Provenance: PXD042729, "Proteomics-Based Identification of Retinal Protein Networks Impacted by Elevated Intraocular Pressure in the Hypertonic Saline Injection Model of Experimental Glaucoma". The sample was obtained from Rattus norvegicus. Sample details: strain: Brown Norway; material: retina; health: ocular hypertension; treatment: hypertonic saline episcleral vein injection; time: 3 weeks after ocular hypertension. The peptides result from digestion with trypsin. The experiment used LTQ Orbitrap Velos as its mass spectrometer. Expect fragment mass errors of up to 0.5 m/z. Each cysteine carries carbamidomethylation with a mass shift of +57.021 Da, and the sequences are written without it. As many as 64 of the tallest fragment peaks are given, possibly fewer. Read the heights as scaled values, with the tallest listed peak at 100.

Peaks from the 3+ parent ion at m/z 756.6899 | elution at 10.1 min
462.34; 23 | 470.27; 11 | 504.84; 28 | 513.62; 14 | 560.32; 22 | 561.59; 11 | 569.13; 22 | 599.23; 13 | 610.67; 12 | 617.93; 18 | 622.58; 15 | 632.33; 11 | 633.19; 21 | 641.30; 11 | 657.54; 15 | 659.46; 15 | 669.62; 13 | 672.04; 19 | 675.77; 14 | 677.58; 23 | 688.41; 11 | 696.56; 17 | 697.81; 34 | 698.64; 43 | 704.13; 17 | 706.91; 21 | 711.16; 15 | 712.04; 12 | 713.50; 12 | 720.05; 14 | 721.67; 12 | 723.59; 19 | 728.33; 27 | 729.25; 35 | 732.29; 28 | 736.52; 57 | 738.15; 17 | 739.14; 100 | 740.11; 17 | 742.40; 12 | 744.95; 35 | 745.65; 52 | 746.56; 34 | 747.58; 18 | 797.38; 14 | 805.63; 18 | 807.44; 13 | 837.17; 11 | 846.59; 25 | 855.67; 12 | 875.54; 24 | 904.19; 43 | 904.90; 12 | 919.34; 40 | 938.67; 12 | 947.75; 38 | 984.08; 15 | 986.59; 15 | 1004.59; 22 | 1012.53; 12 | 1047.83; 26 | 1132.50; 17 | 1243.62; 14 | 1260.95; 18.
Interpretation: RQHTQLEDQQEDTVQEGAR (high)
Theoretical neutral mass: 2267.0527 Da | Precursor mass error: -2.1 ppm | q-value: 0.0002 | Precursor neutral mass: 2267.048 Da | Stretches of unproven order: R1-D8, D12-T13, E16-R19
Labelled peaks:
m/z 504.84: b8²⁺
m/z 560.32: y5
m/z 569.13: b9²⁺
m/z 633.19: b10²⁺
m/z 659.46: y6
m/z 688.41: y12²⁺ or b11-H2O²⁺
m/z 697.81: b11²⁺
m/z 805.63: b13²⁺
m/z 875.54: y8
m/z 919.34: b15²⁺
m/z 1004.59: y9
m/z 1047.83: b18²⁺ or y18-H2O²⁺
m/z 1132.50: y10